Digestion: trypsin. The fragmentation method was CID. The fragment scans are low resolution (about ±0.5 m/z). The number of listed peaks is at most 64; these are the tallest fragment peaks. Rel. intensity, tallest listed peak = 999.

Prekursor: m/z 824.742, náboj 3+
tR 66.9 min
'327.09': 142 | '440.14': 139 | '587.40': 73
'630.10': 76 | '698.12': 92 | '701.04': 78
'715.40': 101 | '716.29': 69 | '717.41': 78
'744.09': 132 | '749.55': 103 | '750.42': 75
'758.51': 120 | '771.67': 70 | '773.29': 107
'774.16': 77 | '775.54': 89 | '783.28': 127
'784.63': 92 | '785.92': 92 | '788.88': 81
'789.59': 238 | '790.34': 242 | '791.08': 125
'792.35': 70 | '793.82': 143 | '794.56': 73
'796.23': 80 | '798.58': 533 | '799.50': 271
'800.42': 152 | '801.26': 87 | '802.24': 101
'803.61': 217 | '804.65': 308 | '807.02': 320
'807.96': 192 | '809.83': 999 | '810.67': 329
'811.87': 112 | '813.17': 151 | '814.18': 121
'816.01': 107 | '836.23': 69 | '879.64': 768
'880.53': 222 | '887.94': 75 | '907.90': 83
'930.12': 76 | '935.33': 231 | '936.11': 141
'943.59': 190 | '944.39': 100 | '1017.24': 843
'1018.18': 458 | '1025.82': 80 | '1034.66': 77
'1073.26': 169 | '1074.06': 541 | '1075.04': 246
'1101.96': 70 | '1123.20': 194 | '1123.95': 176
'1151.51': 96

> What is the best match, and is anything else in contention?
[+57.0215]-LGVLFQPDSFVHGNSGAGNNWAK - 0.85; another sequence or form - 0.15

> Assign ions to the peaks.
327.09,b3
440.14,b4
698.12,b6-NH3
773.29,y15 2+
784.63,b14 2+
879.64,y17 2+
943.59,y18 2+
1017.24,y19 2+
1025.82,b20-H2O 2+
1034.66,b20 2+
1073.26,y20 2+
1123.20,y21 2+
1151.51,y22 2+

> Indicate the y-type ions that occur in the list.
y15, y17, y18, y19, y20, y21 and y22.